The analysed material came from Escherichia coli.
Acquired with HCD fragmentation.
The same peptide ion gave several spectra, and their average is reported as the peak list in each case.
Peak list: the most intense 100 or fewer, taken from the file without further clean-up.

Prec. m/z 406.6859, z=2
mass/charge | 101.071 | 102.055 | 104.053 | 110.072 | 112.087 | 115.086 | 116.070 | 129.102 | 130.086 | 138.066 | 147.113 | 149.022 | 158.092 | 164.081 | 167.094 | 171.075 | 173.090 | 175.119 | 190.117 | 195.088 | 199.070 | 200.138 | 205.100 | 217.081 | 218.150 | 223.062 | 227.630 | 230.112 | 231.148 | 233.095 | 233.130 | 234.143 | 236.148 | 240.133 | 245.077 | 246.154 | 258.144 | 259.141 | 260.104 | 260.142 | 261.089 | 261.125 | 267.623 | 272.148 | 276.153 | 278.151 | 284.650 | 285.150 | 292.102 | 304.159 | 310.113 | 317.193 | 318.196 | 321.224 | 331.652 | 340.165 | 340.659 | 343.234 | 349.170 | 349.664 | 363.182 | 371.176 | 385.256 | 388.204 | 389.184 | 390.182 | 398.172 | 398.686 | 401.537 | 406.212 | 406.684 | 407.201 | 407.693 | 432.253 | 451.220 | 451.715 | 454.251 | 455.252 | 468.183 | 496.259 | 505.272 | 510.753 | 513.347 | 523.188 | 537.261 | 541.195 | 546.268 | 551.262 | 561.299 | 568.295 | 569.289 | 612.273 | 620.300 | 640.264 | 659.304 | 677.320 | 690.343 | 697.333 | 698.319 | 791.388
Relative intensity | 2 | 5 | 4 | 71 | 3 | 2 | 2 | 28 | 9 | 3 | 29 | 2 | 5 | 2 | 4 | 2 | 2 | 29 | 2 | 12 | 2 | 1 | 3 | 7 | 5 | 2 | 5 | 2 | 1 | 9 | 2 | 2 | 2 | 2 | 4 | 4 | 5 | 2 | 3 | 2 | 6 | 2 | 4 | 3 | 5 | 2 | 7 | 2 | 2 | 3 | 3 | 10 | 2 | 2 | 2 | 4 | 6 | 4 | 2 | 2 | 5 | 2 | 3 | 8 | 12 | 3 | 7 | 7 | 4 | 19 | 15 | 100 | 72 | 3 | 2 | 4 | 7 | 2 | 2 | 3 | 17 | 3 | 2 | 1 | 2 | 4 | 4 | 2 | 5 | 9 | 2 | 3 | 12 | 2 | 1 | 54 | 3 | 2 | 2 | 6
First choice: N(+0.98)ENHAAR 0.99
Modified residues: deamidation on N1; Molecular formula: C31H49N13O13; Explained intensity: 28%; Backbone bonds with an ion: 6 of 6; Taxon: Escherichia coli
Peak annotations:
102.055 imm E
110.072 imm H
112.087 imm R-NH3
158.092 y1-NH3+
175.119 y1+
217.081 a2+
227.630 y4++
245.077 b2+
246.154 y2+
284.650 y5++
285.150 y5++ isotope
317.193 y3+
318.196 y3+ isotope
340.165 y6-H2O++
340.659 y6-NH3++
349.170 y6++
398.172 precursor-NH3++
406.684 precursor++
454.251 y4+
455.252 y4+ isotope
551.262 y5-NH3+
568.295 y5+
569.289 y5+ isotope
697.333 y6+